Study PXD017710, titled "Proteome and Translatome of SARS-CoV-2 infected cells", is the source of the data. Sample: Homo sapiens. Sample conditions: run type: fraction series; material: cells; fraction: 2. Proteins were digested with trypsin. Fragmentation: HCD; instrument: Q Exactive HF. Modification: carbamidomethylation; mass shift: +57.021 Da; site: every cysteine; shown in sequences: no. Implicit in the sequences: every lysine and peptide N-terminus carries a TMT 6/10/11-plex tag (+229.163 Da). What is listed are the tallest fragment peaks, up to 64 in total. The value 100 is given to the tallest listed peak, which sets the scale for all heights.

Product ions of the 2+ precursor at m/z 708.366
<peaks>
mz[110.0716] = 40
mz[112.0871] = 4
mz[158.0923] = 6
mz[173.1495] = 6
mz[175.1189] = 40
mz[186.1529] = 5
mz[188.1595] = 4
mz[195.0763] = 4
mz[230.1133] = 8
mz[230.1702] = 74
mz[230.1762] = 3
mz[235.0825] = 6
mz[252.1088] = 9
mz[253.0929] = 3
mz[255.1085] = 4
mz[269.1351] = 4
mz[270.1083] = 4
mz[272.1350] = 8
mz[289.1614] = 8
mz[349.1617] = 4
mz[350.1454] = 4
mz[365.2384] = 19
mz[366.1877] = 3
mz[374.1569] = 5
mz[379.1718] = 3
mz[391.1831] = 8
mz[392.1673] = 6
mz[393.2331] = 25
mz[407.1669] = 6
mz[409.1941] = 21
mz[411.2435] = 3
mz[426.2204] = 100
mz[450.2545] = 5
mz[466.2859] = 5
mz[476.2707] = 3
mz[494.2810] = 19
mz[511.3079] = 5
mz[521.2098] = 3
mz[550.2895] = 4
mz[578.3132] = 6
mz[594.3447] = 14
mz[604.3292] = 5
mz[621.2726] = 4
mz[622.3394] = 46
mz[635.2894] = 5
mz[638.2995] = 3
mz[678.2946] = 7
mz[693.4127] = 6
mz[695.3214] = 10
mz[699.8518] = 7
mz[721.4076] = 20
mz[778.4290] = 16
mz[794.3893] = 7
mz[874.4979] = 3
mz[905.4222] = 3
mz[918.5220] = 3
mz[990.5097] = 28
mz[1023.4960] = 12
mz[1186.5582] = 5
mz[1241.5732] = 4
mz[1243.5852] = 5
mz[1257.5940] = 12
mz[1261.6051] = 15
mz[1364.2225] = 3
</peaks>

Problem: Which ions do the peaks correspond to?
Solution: 426.2204 [y3]; 230.1702 [cleaved tag]; 622.3394 [b3]; 110.0716 [immonium H]; 175.1189 [y1]; 990.5097 [b7]; 393.2331 [b1]; 409.1941 [y3-NH3]; 721.4076 [b4]; 365.2384 [a1]; 494.2810 [b2]; 778.4290 [b5]; 594.3447 [a3]; 1023.4960 [y9]; 695.3214 [y6]; 252.1088 [int. HN]; 272.1350 [y2-NH3]; 289.1614 [y2]; 230.1133 [int. TQ]; 699.8518 [precursor-NH3(2+)]; 678.2946 [y6-NH3]; 794.3893 [y7]; 693.4127 [a4]; 407.1669 [int. GPDH]; 158.0923 [y1-NH3]; 466.2859 [a2]; 604.3292 [b3-H2O]; 621.2726 [y5-NH3]; 350.1454 [int. PDH]; 270.1083 [int. GPD]; 112.0871 [immonium R-NH3]; 638.2995 [y5]; 476.2707 [b2-H2O]; 253.0929 [int. DH]; 905.4222 [y8-NH3]

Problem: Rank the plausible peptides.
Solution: YTQVGPDHNR
Match probability: 0.99

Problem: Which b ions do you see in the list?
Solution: b1, b2, b3, b4, b5 and b7.

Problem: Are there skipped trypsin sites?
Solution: Missed cleavages: none.

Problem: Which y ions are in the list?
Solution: y1, y2, y3, y5, y6, y7 and y9.

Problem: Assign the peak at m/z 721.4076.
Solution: Ion b4 is the peak at m/z 721.4076: the first 4 residues (YTQV), charge 1+.